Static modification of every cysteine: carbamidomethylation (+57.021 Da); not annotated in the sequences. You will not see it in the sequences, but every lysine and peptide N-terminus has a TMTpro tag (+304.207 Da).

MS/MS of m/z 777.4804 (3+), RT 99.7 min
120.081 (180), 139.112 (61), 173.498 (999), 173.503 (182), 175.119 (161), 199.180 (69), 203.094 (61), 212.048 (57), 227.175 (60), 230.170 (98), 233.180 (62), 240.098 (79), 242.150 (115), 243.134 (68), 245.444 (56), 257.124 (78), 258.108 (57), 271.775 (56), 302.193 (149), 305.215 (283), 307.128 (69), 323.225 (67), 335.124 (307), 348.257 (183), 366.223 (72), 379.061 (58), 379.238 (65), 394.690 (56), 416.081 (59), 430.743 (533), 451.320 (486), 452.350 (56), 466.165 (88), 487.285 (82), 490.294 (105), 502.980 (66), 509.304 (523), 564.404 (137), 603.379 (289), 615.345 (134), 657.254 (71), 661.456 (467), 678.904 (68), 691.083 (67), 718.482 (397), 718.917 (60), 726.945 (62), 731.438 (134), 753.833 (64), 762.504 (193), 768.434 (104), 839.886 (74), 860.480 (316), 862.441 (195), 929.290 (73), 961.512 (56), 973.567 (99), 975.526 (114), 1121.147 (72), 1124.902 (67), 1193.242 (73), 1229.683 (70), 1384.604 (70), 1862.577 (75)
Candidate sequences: {"NALQELQQIIITPIK": 0.99}
Modified residues: only the fixed ones | Theoretical neutral mass: 2329.4230 Da | Cleavages seen: 10 of 14 | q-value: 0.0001 | Source protein: Sterile alpha motif domain containing 4B (Samd4b, A0A1W2Q6J6) | Protein positions: 378-392 | Taxon: Rattus norvegicus | Observed mass: 2329.419 Da | Stretches of unproven order: N1-A2
What each peak is:
451.32: y1
564.40: y2
661.46: y3
762.50: y4
490.29: b2
603.38: b3
731.44: b4
860.48: b5
973.57: b6
1229.68: b8
305.22: cleaved tag

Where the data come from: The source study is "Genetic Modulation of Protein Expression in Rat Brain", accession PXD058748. The sample was sourced from Rattus norvegicus. The sample: material: whole brain. The protease used was trypsin. The instrument was Orbitrap Fusion, and the fragmentation method was HCD.